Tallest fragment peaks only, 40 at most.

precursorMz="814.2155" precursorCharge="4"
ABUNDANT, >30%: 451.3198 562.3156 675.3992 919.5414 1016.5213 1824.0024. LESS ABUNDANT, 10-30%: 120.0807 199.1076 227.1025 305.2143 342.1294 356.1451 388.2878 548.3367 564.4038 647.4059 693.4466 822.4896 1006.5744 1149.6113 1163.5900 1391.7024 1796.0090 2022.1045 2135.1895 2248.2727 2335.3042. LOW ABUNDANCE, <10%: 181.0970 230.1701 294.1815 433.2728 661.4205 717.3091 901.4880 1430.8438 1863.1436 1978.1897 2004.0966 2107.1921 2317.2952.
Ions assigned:
  451.32 y1
  564.40 y2
  693.45 y3
  822.49 y4
  919.54 y5
  1006.57 y6
  1430.84 y10
  1863.14 y11
  433.27 b1
  562.32 b2
  675.40 b3
  901.49 b5
  1016.52 b6
  1163.59 b7
  1391.70 b9
  1824.00 b10
  2022.10 b12
  2135.19 b13
  2248.27 b14
  2335.30 b15
  2004.10 b12-H2O
  2317.30 b15-H2O
  647.41 a3
  1796.01 a10
  2107.19 a13
  181.10 internal PT-H2O
  199.11 internal PT
  227.10 internal PE
  342.13 internal PED
  356.15 internal PEE
  548.34 internal DK[+304.2071]
  661.42 internal LDK[+304.2071]
  717.31 internal PEDFLD
  120.08 immonium F
  305.21 intact tag
Best candidate: [+304.2071]-QEIPEDFLDK[+304.2071]PTLLSPEELK[+304.2071]
Assignment confidence: 0.99
Modifications: a TMTpro tag on the N-terminus, a TMTpro tag on K10 and a TMTpro tag on K20
Molecular formula: C130[13C]21H244N26[15N]6O45
Calculated mass: 3252.8315 Da
Precursor error: +0.4 ppm
Matched intensity: 94%
Bonds covered: 16 of 19
Neutral mass: 3252.833 Da
Residues whose order the peaks leave open: P4-E5, L8-D9, P11-T12

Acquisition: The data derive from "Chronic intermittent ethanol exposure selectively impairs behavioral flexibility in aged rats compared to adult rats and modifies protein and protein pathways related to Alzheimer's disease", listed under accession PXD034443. Sample: Rattus norvegicus. The sample: material: hippocampus; time: young adult (8 weeks old at start); tmt mix: ethanol gavage and water gavage rats; fraction: 23. Proteolysis: trypsin. Instrument = Q Exactive HF.